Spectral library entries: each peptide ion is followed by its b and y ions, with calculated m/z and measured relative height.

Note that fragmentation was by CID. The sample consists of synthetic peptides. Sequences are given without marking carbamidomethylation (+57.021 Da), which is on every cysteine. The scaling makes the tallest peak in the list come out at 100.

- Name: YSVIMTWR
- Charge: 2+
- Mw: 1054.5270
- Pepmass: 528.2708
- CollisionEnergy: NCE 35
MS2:
(175.119 2) "y1"|(251.103 20) "b2"|(350.171 15) "b3"
(361.198 12) "y2"|(403.223 10) "y6++"|(462.246 37) "y3"
(463.255 35) "b4"|(593.286 100) "y4"|(594.296 30) "b5"
(695.343 4) "b6"|(706.370 96) "y5"|(805.439 68) "y6"
(881.423 1) "b7"|(892.471 10) "y7"
END

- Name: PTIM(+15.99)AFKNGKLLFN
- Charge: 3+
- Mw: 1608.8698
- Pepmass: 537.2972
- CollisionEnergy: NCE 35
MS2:
(199.108 6) "b2"|(280.129 7) "y2"|(312.192 1) "b3"
(393.213 2) "y3"|(403.232 4) "y7++"|(459.227 7) "b4"
(460.239 5) "b8++"|(467.279 7) "y8++"|(506.297 3) "y4"
(530.264 3) "b5"|(552.797 2) "b10++"|(576.332 4) "y10++"
(609.339 8) "b11++"|(634.392 4) "y5"|(649.850 12) "y11++"
(665.881 27) "b12++"|(677.333 13) "b6"|(691.414 11) "y6"
(706.392 45) "y12++"|(739.415 100) "b13++"|(756.916 40) "y13++"
(805.428 25) "b7"|(933.552 2) "y8"
END

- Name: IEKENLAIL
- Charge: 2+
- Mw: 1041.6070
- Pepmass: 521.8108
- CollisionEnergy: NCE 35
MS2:
(243.134 11) "b2"|(245.186 20) "y2"|(316.223 4) "y3"
(371.229 8) "b3"|(399.721 17) "b7++"|(429.307 2) "y4"
(456.263 100) "b8++"|(465.269 5) "y8++"|(500.271 3) "b4"
(543.350 1) "y5"|(614.314 3) "b5"|(672.393 2) "y6"
(727.398 14) "b6"|(798.436 63) "b7"|(800.488 26) "y7"
(911.520 22) "b8"|(929.530 3) "y8"
END

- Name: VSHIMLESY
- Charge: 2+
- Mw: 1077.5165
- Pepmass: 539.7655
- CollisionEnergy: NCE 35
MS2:
(182.081 32) "y1"|(269.113 64) "y2"|(324.167 3) "b3"
(398.156 11) "y3"|(405.713 2) "b7++"|(437.251 10) "b4"
(449.229 16) "b8++"|(511.240 14) "y4"|(568.291 21) "b5"
(642.280 7) "y5"|(681.375 37) "b6"|(755.364 2) "y6"
(810.418 100) "b7"|(897.450 47) "b8"
END

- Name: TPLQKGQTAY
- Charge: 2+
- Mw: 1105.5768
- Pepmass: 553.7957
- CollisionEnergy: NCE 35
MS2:
(182.081 20) "y1"|(199.108 8) "b2"|(253.118 19) "y2"
(312.192 22) "b3"|(313.187 3) "b6++"|(334.174 1) "y6++"
(354.166 11) "y3"|(377.216 8) "b7++"|(398.203 6) "y7++"
(427.740 8) "b8++"|(440.250 37) "b4"|(454.745 100) "y8++"
(463.259 44) "b9++"|(482.225 2) "y4"|(503.272 88) "y9++"
(539.246 4) "y5"|(568.345 14) "b5"|(625.367 4) "b6"
(667.341 36) "y6"|(753.425 33) "b7"|(795.400 28) "y7"
(854.473 28) "b8"|(908.484 35) "y8"|(925.510 27) "b9"
(1005.536 2) "y9"
END

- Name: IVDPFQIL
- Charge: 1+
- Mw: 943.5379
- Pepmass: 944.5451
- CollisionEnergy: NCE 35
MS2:
(520.313 1) "y4"|(572.308 8) "b5"|(617.366 93) "y5"
(700.366 96) "b6"|(732.393 49) "y6"|(813.451 100) "b7"
(831.461 1) "y7"
END

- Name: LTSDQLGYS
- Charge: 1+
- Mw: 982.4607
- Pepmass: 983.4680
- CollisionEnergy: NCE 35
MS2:
(417.198 5) "b4"|(439.219 6) "y4"|(545.257 11) "b5"
(567.277 7) "y5"|(658.341 26) "b6"|(715.362 15) "b7"
(769.336 5) "y7"|(878.425 100) "b8"
END

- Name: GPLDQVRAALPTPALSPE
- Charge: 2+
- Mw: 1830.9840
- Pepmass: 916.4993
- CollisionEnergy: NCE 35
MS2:
(332.145 4) "y3"|(610.320 2) "b6"|(613.319 18) "y6"
(694.388 4) "b14++"|(714.367 1) "y7"|(750.930 12) "b15++"
(766.421 4) "b7"|(794.446 33) "b16++"|(811.420 59) "y8"
(837.458 4) "b8"|(842.973 1) "b17++"|(908.495 10) "b9"
(924.504 7) "y9"|(995.541 2) "y10"|(1021.579 100) "b10"
(1066.578 2) "y11"|(1118.632 2) "b11"|(1219.679 23) "b12"
(1222.679 5) "y12"|(1321.747 1) "y13"|(1387.769 4) "b14"
(1449.806 1) "y14"|(1500.853 11) "b15"|(1587.885 15) "b16"
END

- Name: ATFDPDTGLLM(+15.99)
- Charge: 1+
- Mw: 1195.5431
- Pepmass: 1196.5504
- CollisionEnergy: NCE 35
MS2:
(532.240 2) "b5"|(550.291 8) "y5"|(647.267 2) "b6"
(665.317 2) "y6"|(748.315 12) "b7"|(762.370 67) "y7"
(805.336 8) "b8"|(877.397 13) "y8"|(918.420 62) "b9"
(1024.466 8) "y9"|(1031.504 100) "b10"
END

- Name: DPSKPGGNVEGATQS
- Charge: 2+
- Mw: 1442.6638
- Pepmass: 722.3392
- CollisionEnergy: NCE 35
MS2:
(213.087 1) "b2"|(234.108 5) "y2"|(300.119 15) "b3"
(335.156 11) "y3"|(406.193 2) "y4"|(428.214 41) "b4"
(463.215 8) "y5"|(491.235 1) "b10++"|(519.746 2) "b11++"
(555.265 7) "b12++"|(572.783 2) "y12++"|(582.288 3) "b6"
(592.257 16) "y6"|(605.789 7) "b13++"|(616.299 21) "y13++"
(639.310 10) "b7"|(664.826 18) "y14++"|(669.818 46) "b14++"
(691.326 16) "y7"|(753.353 4) "b8"|(805.369 2) "y8"
(852.421 20) "b9"|(862.390 2) "y9"|(919.412 2) "y10"
(981.464 29) "b10"|(1016.464 100) "y11"|(1038.485 7) "b11"
(1109.522 40) "b12"|(1144.559 14) "y12"|(1210.570 26) "b13"
(1231.591 2) "y13"
END

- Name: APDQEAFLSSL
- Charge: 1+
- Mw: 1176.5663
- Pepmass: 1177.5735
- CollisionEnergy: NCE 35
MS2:
(412.183 3) "b4"|(419.250 1) "y4"|(541.225 26) "b5"
(566.318 2) "y5"|(612.262 22) "b6"|(637.356 2) "y6"
(759.331 39) "b7"|(766.398 4) "y7"|(872.415 100) "b8"
(894.457 8) "y8"|(959.447 39) "b9"|(1009.484 2) "y9"
(1046.479 58) "b10"|(1106.536 5) "y10"
END

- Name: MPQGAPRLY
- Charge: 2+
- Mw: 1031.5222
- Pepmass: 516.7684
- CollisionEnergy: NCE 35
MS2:
(182.081 2) "y1"|(229.101 3) "b2"|(274.663 4) "y4++"
(357.159 8) "b3"|(369.689 2) "b7++"|(402.722 9) "y7++"
(414.181 2) "b4"|(426.231 5) "b8++"|(451.266 100) "y3"
(485.218 8) "b5"|(548.319 25) "y4"|(619.356 5) "y5"
(676.378 33) "y6"|(804.436 16) "y7"|(851.456 1) "b8"
(901.489 6) "y8"
END

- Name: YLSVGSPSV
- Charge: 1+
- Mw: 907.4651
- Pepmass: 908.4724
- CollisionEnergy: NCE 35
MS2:
(277.155 3) "b2"|(302.171 60) "y3"|(364.187 3) "b3"
(389.203 24) "y4"|(446.225 24) "y5"|(463.255 3) "b4"
(520.277 3) "b5"|(545.293 44) "y6"|(607.309 67) "b6"
(632.325 100) "y7"|(704.361 6) "b7"|(745.409 3) "y8"
(791.393 21) "b8"
END